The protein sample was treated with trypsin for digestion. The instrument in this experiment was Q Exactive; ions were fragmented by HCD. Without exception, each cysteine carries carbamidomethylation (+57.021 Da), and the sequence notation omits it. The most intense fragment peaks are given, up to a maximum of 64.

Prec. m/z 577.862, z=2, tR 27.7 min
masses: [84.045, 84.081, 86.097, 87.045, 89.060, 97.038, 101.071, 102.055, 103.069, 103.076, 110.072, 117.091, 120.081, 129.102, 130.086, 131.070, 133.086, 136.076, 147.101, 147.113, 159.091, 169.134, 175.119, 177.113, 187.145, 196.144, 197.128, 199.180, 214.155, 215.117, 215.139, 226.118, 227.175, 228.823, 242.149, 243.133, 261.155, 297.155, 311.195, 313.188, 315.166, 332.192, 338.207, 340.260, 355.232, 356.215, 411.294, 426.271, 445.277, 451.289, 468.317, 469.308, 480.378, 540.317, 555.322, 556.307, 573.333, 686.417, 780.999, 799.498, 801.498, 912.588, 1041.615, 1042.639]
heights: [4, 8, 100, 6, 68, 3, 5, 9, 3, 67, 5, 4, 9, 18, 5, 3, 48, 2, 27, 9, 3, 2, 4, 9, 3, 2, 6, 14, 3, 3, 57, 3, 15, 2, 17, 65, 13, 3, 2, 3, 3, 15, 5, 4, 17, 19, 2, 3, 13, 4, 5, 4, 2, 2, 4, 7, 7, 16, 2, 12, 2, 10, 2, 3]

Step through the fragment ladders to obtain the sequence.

The 2+ precursor ion, m/z 577.862, has neutral mass 1153.709 Da.

The y series is read from the C-terminus and starts from water plus a proton (19.018):
y1 147.113: +128.095 = K
y2 261.155: +114.042 = N
y3 332.192: +71.037 = A
y4 445.277: +113.085 = L/I
y5 573.333: +128.056 = Q
y6 686.417: +113.084 = L/I
y7 799.498: +113.081 = L/I
y8 912.588: +113.090 = L/I
y9 1041.615: +129.027 = E
Remaining mass between the last y ion and MH+: 113.10 = L/I

The b-ion series, read from the N-terminus, with a start of 1.007 (one proton):
b2 243.133: +242.126 = a gap that fits E + L/I, or K + N (order open)
b3 356.215: +113.082 = L/I
b4 469.308: +113.093 = L/I

The matched peptide is LELLLQIANK, calculated mass 1153.707 Da. These steps cannot tell L from I.

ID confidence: confident, 99%
Explained peaks: 84.045 (imm. E-H2O), 84.081 (imm. K-NH3), 86.097 (imm. L/I), 101.071 (imm. Q), 102.055 (imm. E), 129.102 (y1-H2O), 130.086 (y1-NH3), 147.113 (y1), 199.180 (internal-LL-CO), 214.155 (internal-LQ-CO), 215.139 (a2), 227.175 (internal-LL), 242.149 (internal-LQ), 243.133 (b2), 261.155 (y2), 313.188 (internal-QIA), 315.166 (y3-NH3), 332.192 (y3), 338.207 (b3-H2O), 340.260 (internal-LLL), 355.232 (internal-LLQ), 356.215 (b3), 426.271 (internal-LQIA), 445.277 (y4), 451.289 (b4-H2O), 468.317 (internal-LLLQ), 469.308 (b4), 556.307 (y5-NH3), 573.333 (y5), 686.417 (y6), 799.498 (y7), 912.588 (y8), 1041.615 (y9)